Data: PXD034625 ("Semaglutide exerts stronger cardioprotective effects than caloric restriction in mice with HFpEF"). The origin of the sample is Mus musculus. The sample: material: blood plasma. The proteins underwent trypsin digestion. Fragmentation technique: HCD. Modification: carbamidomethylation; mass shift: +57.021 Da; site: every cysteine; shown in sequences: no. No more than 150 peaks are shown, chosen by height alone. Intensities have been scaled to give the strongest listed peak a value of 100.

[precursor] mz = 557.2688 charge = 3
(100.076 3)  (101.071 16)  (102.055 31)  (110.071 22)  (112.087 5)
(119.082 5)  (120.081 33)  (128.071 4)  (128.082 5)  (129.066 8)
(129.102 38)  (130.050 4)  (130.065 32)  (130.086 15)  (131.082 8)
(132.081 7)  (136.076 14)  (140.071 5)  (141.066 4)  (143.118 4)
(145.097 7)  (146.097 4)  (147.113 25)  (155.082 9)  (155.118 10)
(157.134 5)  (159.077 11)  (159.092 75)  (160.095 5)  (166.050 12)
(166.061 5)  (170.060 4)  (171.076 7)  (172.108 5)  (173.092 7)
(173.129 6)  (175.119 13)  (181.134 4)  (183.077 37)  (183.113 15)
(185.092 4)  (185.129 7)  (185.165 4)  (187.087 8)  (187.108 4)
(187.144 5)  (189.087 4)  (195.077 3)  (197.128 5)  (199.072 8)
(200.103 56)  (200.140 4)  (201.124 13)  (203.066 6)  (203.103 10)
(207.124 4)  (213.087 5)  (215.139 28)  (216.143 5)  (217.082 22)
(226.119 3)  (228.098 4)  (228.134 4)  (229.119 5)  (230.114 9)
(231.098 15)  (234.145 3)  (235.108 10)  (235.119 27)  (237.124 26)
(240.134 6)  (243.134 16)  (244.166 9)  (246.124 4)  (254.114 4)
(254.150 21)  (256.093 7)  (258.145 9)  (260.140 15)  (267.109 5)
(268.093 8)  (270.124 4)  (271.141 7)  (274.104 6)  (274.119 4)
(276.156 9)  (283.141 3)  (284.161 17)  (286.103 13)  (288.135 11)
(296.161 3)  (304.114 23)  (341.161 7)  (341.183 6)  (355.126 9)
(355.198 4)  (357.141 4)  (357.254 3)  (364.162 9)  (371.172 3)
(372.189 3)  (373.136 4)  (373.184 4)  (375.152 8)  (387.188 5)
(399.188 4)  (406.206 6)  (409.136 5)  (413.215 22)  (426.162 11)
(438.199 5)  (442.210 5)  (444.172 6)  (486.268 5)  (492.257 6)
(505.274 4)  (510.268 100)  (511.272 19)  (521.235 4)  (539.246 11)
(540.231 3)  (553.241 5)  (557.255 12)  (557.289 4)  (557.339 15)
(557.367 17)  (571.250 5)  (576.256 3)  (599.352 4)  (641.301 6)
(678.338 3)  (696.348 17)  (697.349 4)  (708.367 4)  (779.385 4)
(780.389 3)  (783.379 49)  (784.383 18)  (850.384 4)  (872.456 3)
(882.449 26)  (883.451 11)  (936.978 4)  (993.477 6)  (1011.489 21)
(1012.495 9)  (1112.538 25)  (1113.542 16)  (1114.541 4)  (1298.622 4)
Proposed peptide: AQATWTEVSWPHEK
How sure: firm
Modified residues: none
Elemental formula: C76H108N20O23
Theoretical neutral mass: 1668.7896 Da
Error: -3.0 ppm
Matched intensity: 45%
Neutral mass: 1668.785 Da
Specificity: one end was not made by the enzyme
Order taken from the database: A1-Q2
Ions assigned: {"510.268": "y_4+", "159.092": "W immonium", "200.103": "b_2+", "783.379": "y_6+", "129.102": "y_1-H2O+", "183.077": "b_2-NH3+", "102.055": "E immonium", "882.449": "y_7+", "1112.538": "y_9+", "147.113": "y_1+", "110.071": "H immonium", "413.215": "y_3+", "1011.489": "y_8+", "511.272": "y_4+ isotope", "784.383": "y_6+ isotope", "696.348": "y_5+", "101.071": "Q immonium", "1113.542": "y_9+ isotope", "130.086": "y_1-NH3+", "883.451": "y_7+ isotope", "276.156": "y_2+", "364.162": "int. PHE", "258.145": "y_2-H2O+", "1012.495": "y_8+ isotope", "271.141": "b_3+", "492.257": "y_4-H2O+", "641.301": "b_6-H2O+", "993.477": "y_8-H2O+", "160.095": "W immonium isotope", "172.108": "a_2+", "254.114": "b_3-NH3+", "697.349": "y_5+ isotope", "1298.622": "y_10+", "1114.541": "y_9+ 2nd isotope", "678.338": "y_5-H2O+", "371.172": "int. SWP", "372.189": "b_4+"}